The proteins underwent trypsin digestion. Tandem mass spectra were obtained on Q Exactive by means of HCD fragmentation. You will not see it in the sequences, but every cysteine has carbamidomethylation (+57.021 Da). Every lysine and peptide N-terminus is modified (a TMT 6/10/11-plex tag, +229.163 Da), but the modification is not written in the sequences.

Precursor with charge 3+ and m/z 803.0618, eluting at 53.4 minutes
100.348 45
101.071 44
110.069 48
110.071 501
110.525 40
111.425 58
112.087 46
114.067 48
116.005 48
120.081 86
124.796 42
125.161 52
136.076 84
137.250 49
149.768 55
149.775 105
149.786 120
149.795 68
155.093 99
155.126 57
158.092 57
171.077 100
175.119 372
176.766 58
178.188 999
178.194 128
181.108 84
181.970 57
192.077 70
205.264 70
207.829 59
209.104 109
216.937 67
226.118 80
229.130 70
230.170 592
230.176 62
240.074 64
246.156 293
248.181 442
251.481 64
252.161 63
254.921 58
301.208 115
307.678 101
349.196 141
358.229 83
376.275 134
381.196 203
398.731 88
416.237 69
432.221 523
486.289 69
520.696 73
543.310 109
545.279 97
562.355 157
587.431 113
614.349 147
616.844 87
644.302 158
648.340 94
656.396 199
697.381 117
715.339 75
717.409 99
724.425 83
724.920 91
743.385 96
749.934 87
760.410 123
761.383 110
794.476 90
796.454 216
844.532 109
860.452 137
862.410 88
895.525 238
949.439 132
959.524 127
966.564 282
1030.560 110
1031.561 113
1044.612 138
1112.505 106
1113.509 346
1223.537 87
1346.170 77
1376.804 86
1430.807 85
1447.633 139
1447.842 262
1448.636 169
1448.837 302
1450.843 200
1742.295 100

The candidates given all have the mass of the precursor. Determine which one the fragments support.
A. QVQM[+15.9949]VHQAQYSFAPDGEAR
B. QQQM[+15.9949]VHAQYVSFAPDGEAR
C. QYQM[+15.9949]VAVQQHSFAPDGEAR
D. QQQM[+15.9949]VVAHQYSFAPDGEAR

D, namely QQQM[+15.9949]VVAHQYSFAPDGEAR.

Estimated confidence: 99%
Explained peaks: 175.119 = y(1); 246.156 = y(2); 432.221 = y(4); 644.302 = y(6); 715.339 = y(7); 862.410 = y(8); 949.439 = y(9); 1112.505 = y(10); 358.229 = b(1); 486.289 = b(2); 614.349 = b(3); 761.383 = b(4); 860.452 = b(5); 959.524 = b(6); 1030.560 = b(7); 648.340 = b(9)(2+); 158.092 = y(1)-17; 229.130 = y(2)-17; 1223.537 = y(11)-17; 697.381 = b(4)-64; 796.454 = b(5)-64; 895.525 = b(6)-64; 966.564 = b(7)-64; 101.071 = Imm-Q; 110.071 = Imm-H; 112.087 = Imm-R-17; 120.081 = Imm-F; 136.076 = Imm-Y; 230.170 = tag ion; 1031.561 = b(7) isotope